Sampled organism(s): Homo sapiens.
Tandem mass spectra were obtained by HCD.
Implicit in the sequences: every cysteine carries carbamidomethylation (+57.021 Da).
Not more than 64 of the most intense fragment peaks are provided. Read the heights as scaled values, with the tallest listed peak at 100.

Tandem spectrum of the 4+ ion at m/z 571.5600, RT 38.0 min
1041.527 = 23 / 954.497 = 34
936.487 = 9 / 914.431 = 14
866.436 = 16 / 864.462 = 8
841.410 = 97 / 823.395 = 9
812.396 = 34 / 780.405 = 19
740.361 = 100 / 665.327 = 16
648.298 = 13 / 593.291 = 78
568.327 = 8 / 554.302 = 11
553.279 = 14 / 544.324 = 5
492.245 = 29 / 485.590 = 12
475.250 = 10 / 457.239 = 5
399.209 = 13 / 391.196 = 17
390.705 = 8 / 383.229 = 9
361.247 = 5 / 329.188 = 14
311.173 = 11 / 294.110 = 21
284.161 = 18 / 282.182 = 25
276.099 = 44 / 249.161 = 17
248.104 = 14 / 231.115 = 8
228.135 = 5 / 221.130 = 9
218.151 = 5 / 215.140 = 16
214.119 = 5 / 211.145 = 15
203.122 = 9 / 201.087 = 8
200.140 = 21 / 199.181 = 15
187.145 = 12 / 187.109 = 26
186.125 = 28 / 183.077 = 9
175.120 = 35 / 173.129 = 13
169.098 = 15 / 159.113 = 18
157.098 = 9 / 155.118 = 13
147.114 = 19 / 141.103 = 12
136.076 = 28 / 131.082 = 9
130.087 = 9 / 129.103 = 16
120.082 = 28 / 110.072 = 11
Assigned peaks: {"y1": 175.120, "y3": 391.196, "y4": 492.245, "y5": 593.291, "y6": 740.361, "y7": 841.410, "y8": 954.497, "y9": 1041.527, "y7-H2O": 823.395, "y8-H2O": 936.487, "imm(H)": 110.072, "imm(F)": 120.082}
Possible peptides: {"PVHILSPQDRVSLTFTTSER": "fairly high"}
Mods: none
Calculated monoisotopic mass: 2282.2019 Da
Error: +3.9 ppm
Matched intensity: 39%
Cleavages seen: 8 of 19
Protein: Obscurin-like protein 1 (OBSL1, O75147)
Taxon: Homo sapiens
Order not shown by the fragments: P1-V11, S18-E19